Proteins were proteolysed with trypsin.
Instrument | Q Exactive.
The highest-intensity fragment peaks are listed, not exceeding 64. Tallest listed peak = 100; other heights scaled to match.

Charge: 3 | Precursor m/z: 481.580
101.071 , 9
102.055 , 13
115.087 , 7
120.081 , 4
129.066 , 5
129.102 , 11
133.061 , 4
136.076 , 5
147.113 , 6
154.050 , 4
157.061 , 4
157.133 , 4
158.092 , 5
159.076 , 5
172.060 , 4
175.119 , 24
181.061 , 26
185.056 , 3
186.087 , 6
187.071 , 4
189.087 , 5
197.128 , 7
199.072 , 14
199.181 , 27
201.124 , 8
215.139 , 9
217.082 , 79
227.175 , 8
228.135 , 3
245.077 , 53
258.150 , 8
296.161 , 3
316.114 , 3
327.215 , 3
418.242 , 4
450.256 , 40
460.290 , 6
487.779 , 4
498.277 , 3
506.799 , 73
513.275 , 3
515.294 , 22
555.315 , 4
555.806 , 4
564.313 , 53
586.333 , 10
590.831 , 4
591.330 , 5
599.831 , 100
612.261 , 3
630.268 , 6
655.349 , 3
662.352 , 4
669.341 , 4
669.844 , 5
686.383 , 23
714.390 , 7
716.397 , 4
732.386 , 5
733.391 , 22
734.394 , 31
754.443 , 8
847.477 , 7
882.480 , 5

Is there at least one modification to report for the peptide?
Negative.

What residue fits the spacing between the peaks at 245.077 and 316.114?
With a residue mass of 71.037, alanine (A) matches the gap of 71.037.

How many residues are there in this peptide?
A total of 13 residues.

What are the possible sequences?
1) DEADLGRPETLAR (0.99)

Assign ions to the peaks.
175.119 is y1; 460.290 is y4; 686.383 is y6; 450.256 is y8^2; 506.799 is y9^2; 564.313 is y10^2; 599.831 is y11^2; 245.077 is b2; 316.114 is b3; 158.092 is y1-NH3; 882.480 is y8-NH3; 590.831 is y11-H2O^2; 655.349 is y12-H2O^2; 217.082 is a2; 159.076 is int AD-CO; 187.071 is int AD; 197.128 is int TL-H2O; 215.139 is int TL; 327.215 is int LGR; 102.055 is imm(E); 591.330 is y11-H2O^2 iso1

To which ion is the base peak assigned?
At m/z 599.831 the ion is y11^2, which denotes the last 11 residues (ADLGRPETLAR), charge 2+.

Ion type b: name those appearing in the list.
b2 and b3.

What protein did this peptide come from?
dTDP-4-dehydrorhamnose reductase (rmlD, Q2SYI1, Burkholderia thailandensis), residues 32 to 44.